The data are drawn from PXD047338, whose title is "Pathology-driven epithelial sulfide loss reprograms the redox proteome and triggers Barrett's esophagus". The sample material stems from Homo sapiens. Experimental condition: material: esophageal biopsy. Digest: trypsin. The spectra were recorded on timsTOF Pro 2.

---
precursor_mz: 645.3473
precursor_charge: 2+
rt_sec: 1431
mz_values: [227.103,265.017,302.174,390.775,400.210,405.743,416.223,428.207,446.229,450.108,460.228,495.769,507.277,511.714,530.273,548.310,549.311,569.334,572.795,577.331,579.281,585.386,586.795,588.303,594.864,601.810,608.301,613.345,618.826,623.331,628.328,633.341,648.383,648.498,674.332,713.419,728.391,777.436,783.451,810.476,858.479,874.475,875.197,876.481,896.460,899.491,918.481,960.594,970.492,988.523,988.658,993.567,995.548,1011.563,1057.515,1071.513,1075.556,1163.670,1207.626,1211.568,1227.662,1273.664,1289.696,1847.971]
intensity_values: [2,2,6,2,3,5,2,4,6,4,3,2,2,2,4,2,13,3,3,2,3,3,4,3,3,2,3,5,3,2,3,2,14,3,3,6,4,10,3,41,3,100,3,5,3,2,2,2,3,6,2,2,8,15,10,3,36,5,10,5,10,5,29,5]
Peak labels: 302.17 is b3; 549.31 is y4; 613.35 is p-64^2; 648.38 is y5; 777.44 is y6; 874.48 is y7; 988.52 is y8; 1011.56 is y9-64; 1075.56 is y9
Candidate: TISNPEVVM(ox)KR (very high)
Modified residues: oxidation on M9
Elemental formula: C54H96N16O18S
Precursor error: -0.7 ppm
Explained intensity: 44%
Backbone bonds with an ion: 6 of 10
Taxon: Homo sapiens
Residues whose order the peaks leave open: T1-I2, V8-R11